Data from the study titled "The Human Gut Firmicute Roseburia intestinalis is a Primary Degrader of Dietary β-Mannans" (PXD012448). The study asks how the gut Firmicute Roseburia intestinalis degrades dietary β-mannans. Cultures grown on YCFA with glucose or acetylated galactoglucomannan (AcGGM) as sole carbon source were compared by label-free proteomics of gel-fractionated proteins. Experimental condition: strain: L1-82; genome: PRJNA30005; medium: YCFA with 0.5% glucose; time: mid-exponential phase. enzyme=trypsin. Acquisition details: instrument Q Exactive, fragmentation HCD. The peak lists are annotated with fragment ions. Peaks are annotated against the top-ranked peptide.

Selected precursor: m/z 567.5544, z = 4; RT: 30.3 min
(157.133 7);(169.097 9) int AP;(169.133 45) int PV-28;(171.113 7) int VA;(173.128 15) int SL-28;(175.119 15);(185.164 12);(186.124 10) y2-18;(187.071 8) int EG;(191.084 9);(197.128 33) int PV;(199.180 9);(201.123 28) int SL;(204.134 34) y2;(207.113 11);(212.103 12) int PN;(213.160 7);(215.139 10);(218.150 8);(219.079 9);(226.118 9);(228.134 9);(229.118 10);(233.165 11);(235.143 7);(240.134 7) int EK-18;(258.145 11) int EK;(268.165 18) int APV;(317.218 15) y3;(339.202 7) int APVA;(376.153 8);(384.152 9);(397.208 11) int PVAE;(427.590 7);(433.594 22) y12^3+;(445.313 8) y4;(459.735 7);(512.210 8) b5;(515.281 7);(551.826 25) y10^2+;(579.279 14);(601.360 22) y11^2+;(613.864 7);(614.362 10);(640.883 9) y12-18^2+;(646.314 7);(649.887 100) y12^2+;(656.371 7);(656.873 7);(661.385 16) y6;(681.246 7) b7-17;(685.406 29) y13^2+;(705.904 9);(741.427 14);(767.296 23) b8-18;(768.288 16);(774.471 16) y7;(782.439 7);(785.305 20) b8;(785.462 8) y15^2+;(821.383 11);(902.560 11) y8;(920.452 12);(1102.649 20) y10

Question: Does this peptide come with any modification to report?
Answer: No, none to report.

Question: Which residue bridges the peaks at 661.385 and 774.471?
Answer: Delta = 113.086; match: leucine or isoleucine (L/I) (residue mass 113.084).

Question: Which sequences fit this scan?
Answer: NGPNEGESLAPVAEKLSEKLGK
Posterior probability: 99%

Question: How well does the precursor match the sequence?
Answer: The calculated m/z equals 567.5524; accordingly, the error equals +3.5 ppm.

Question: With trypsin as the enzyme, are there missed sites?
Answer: Uncut after K15 and K19; total 2.

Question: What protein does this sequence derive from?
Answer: Phosphoglycerate kinase (pgk, C7GDN2), residues 67 to 88.